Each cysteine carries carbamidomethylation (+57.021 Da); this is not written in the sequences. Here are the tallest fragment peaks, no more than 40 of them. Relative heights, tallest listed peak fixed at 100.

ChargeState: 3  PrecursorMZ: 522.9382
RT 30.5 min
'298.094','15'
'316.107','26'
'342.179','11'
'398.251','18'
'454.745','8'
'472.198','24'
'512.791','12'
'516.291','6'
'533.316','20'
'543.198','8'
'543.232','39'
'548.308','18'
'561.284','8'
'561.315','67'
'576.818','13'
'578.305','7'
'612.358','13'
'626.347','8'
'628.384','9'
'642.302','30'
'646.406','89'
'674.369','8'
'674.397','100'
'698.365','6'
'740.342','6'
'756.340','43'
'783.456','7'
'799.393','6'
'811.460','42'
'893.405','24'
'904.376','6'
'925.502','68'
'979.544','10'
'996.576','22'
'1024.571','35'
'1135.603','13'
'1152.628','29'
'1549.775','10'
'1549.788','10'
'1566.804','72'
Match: RGLAYIHNVAGVCH 99%
Modified residues: only the fixed ones | Chemical formula: C68H107N23O18S | Calculated monoisotopic mass: 1565.7885 Da | Cleavage: one end was not made by the enzyme | Order not fixed by the main ion series: R1-A4, C13-H14
Explained peaks:
'298.094','15' unknown
'316.107','26' y2
'342.179','11' internal-NVAG
'398.251','18' b4
'454.745','8' b8-NH3²⁺
'472.198','24' y4
'512.791','12' b9²⁺
'516.291','6' unknown
'533.316','20' a5
'543.198','8' unknown
'543.232','39' y5
'548.308','18' b10²⁺
'561.284','8' unknown
'561.315','67' b5
'576.818','13' b11²⁺
'578.305','7' unknown
'612.358','13' unknown
'626.347','8' b12²⁺
'628.384','9' unknown
'642.302','30' y6
'646.406','89' a6
'674.369','8' unknown
'674.397','100' b6
'698.365','6' unknown
'740.342','6' unknown
'756.340','43' y7
'783.456','7' unknown
'799.393','6' unknown
'811.460','42' b7
'893.405','24' y8
'904.376','6' unknown
'925.502','68' b8
'979.544','10' unknown
'996.576','22' a9
'1024.571','35' b9
'1135.603','13' b11-NH3
'1152.628','29' b11
'1549.775','10' unknown
'1549.788','10' unknown
'1566.804','72' parent

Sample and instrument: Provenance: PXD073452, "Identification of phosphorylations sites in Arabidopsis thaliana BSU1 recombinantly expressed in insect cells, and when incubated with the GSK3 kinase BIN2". Organism: Arabidopsis thaliana. The peptides come from proteins digested with chymotrypsin.